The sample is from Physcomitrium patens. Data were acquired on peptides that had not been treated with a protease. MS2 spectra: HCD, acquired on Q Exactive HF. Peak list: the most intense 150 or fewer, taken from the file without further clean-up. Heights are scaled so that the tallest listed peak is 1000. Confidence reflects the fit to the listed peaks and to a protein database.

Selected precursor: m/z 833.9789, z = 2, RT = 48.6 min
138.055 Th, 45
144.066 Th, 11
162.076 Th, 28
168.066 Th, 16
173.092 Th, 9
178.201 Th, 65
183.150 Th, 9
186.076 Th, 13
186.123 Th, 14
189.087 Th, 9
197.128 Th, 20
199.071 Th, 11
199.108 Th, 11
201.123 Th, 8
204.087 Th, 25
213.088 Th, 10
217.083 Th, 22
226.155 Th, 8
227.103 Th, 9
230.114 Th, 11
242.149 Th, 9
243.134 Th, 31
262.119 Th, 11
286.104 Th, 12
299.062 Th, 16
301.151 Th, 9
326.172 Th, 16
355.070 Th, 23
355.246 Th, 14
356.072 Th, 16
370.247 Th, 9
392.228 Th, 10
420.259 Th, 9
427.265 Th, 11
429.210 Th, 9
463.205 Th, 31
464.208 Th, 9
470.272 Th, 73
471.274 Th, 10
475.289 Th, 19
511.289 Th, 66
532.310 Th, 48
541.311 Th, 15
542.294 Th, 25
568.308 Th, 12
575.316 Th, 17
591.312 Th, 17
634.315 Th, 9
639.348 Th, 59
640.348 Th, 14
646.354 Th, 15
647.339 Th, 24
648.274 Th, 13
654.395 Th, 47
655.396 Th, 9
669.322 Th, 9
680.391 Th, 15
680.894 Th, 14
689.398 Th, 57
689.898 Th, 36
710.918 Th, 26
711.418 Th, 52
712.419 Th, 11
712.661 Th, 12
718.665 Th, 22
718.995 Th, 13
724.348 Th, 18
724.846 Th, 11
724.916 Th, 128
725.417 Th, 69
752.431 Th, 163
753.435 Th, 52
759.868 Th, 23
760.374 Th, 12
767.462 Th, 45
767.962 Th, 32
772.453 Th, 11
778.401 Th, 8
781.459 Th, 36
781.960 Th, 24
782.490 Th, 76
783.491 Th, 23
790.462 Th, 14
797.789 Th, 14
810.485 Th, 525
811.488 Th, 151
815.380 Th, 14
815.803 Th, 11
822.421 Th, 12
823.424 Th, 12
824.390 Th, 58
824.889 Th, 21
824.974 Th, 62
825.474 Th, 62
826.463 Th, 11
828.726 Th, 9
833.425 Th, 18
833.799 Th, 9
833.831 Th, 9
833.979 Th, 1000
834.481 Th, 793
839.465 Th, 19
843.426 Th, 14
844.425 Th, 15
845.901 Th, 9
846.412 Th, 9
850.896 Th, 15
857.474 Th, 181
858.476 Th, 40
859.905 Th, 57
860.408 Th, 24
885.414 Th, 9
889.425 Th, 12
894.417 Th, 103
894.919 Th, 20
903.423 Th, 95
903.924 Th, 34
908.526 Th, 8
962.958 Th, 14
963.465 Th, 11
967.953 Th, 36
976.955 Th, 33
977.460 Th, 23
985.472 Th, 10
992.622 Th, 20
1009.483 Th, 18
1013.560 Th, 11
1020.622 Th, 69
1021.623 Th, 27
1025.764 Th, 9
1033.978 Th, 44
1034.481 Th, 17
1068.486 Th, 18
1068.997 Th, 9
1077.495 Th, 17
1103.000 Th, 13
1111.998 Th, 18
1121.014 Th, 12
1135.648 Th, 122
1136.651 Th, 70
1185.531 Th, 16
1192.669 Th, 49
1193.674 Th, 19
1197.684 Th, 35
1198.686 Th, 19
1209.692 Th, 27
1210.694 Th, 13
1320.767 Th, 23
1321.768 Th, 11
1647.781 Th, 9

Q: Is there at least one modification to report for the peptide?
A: No modification to report.

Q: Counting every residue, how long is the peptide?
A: The peptide is 17 residues long.

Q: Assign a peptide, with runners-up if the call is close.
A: RVVDALGVPIDGKGALS (99%)

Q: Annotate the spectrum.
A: 475.289 is y5, 532.310 is y6, 647.339 is y7, 857.474 is y9, 1013.560 is y11, 1197.684 is y13, 355.246 is b3, 470.272 is b4, 541.311 is b5, 654.395 is b6, 711.418 is b7, 810.485 is b8, 1020.622 is b10, 1135.648 is b11, 1192.669 is b12, 1320.767 is b13, 689.398 is b14(2+), 724.916 is b15(2+), 781.459 is b16(2+), 201.123 is y2-H2O, 839.465 is y9-H2O, 680.391 is b14-H2O(2+), 772.453 is b16-H2O(2+), 782.490 is a8, 992.622 is a10, 824.974 is prec-H2O(2+), 833.979 is prec(2+), 186.123 is int GK, 197.128 is int VP, 242.149 is int ALG, 301.151 is int DGK, 326.172 is int PID, 370.247 is int KGAL, 511.289 is int PIDGK, 568.308 is int PIDGKG, 471.274 is b4 13C, 655.396 is b6 13C, 680.894 is b14-H2O(2+) 13C, 689.898 is b14(2+) 13C, 712.419 is b7 13C, 725.417 is b15(2+) 13C, 781.960 is b16(2+) 13C, 783.491 is a8 13C, 811.488 is b8 13C, 825.474 is prec-H2O(2+) 13C, 834.481 is prec(2+) 13C, 858.476 is y9 13C, 1021.623 is b10 13C, 1136.651 is b11 13C, 1193.674 is b12 13C, 1198.686 is y13 13C, 1321.768 is b13 13C